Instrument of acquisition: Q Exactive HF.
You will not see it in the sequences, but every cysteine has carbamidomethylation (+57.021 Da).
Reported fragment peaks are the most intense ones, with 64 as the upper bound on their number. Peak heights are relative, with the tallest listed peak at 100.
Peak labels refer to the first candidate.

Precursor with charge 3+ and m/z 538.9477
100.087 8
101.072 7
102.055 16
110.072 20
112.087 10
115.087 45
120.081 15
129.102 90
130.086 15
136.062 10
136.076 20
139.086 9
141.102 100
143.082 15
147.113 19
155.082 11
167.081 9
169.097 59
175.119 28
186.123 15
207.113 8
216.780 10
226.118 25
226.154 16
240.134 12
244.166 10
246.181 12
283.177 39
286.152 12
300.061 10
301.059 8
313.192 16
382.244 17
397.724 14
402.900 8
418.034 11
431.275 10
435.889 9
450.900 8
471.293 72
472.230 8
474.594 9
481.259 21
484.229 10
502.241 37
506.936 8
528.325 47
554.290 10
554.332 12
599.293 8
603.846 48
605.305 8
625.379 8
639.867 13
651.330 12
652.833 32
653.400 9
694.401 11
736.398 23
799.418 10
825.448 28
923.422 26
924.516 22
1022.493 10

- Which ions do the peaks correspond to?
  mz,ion
147.113,y1 +K
246.181,y2 +V
471.293,y4 +PQ
923.422,y8
1022.493,y9 +V
652.833,y12²⁺ +PGK
143.082,b2 +AA
240.134,b3 +P
129.102,y1-H2O
130.086,y1-NH3
554.332,y5-H3PO4
653.400,y6-H3PO4
825.448,y8-H3PO4
924.516,y9-H3PO4
603.846,y12-H3PO4²⁺
115.087,a2
226.118,internal APG
283.177,internal PGK
382.244,internal PGKV
554.290,internal PGKVGD
101.072,immonium Q

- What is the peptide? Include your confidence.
  AAPAPGKVGDVT[Phospho]PQVK (prob. 99%)